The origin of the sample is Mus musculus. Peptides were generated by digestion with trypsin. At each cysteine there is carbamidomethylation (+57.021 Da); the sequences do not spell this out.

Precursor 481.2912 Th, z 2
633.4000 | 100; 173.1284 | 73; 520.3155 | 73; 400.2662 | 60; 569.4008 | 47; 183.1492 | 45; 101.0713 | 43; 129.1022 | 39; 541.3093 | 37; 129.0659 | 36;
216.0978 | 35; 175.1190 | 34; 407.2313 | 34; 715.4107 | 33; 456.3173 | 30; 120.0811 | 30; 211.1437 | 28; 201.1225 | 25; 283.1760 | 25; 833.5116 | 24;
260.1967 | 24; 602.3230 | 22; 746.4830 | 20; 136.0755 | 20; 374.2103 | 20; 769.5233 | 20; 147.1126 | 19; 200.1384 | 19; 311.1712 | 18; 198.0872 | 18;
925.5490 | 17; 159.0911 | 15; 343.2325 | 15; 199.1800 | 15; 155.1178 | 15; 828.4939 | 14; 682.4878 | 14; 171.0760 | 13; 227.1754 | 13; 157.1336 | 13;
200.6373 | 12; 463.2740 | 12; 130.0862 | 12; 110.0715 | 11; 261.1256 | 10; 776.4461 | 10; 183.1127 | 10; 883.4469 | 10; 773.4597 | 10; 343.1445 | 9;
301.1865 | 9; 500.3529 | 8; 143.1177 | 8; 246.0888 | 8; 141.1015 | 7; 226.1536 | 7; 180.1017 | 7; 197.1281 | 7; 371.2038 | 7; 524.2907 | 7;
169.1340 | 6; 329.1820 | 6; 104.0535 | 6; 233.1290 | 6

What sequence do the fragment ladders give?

The precursor m/z of 481.2912 at charge 2+ translates to a neutral mass of 960.568 Da.

y-ion series, C-terminus onward, starting at 19.018 (water plus a proton):
y1 147.1126: +128.0948 = K
y2 260.1967: +113.0841 = L/I
y3 407.2313: +147.0346 = M(+15.99)
y4 520.3155: +113.0842 = L/I
y5 633.4000: +113.0845 = L/I
y6 746.4830: +113.0830 = L/I
y7 833.5116: +87.0286 = S
What remains between the final y ion and the whole peptide (MH+)? 128.06 = a gap (could be Q, or A + G, in either order)

b series (read from the N-terminus; start 1.007, a proton):
b? 129.0659: +128.0586 = a gap (could be Q, or A + G, in either order)
b? 216.0978: +87.0319 = S
b? 329.1820: +113.0842 = L/I

Reading, N- to C-terminus: <gap 128.0586>SLLLM[Oxidation]LK (unresolved stretches are given as masses). Each L may be isoleucine.

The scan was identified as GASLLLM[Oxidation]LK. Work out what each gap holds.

Gap 128.0586 -> GA (128.059)
The whole peptide comes to 960.568 Da, against 960.568 measured.

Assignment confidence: 99%
Ion assignments:
101.0713	a2
104.0535	M immonium
129.0659	b2
129.1022	y1-H2O
130.0862	y1-NH3
147.1126	y1
198.0872	b3-H2O
216.0978	b3
260.1967	y2
301.1865	a4
311.1712	b4-H2O
329.1820	b4
343.2325	y3-CH4SO
374.2103	int(LLM[Oxidation])
407.2313	y3
456.3173	y4-CH4SO
520.3155	y4
569.4008	y5-CH4SO
633.4000	y5
682.4878	y6-CH4SO
746.4830	y6
833.5116	y7